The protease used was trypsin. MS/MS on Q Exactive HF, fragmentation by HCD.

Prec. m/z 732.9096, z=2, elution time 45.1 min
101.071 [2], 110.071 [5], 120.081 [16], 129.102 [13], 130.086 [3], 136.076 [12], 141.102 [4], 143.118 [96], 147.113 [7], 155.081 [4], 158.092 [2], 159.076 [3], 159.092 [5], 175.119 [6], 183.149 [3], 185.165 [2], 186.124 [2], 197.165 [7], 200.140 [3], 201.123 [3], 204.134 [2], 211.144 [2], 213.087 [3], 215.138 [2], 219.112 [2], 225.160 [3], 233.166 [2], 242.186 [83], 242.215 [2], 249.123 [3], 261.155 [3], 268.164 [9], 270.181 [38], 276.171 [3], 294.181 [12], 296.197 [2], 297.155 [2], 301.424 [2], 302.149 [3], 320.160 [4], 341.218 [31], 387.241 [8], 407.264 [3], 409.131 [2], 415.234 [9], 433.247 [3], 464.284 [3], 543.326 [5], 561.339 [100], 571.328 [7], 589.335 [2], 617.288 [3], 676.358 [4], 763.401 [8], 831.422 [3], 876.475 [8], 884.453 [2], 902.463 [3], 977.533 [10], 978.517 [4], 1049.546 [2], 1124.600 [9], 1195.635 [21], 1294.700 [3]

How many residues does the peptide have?
Its length is 13 residues.

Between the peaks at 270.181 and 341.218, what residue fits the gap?
That is a gap of 71.037, so it matches alanine (A) (residue mass 71.037).

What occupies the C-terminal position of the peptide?
The residue is lysine (K).

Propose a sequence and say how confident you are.
1. [Carbamidomethyl]-IVAFTLSDPGLFK (very likely)

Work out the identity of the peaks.
- 147.11: y1
- 294.18: y2
- 407.26: y3
- 464.28: y4
- 561.34: y5
- 676.36: y6
- 763.40: y7
- 876.48: y8
- 977.53: y9
- 1124.60: y10
- 1195.64: y11
- 1294.70: y12
- 270.18: b2
- 341.22: b3
- 589.34: b5
- 129.10: y1-H2O
- 130.09: y1-NH3
- 276.17: y2-H2O
- 571.33: b5-H2O
- 143.12: a1
- 242.19: a2
- 155.08: int PG
- 201.12: int LS
- 213.09: int DP
- 215.14: int TL
- 219.11: int AF
- 249.12: int FT
- 268.16: int PGL
- 302.15: int AFT-H2O
- 320.16: int AFT
- 415.23: int PGLF
- 433.25: int AFTL
- 120.08: Imm-F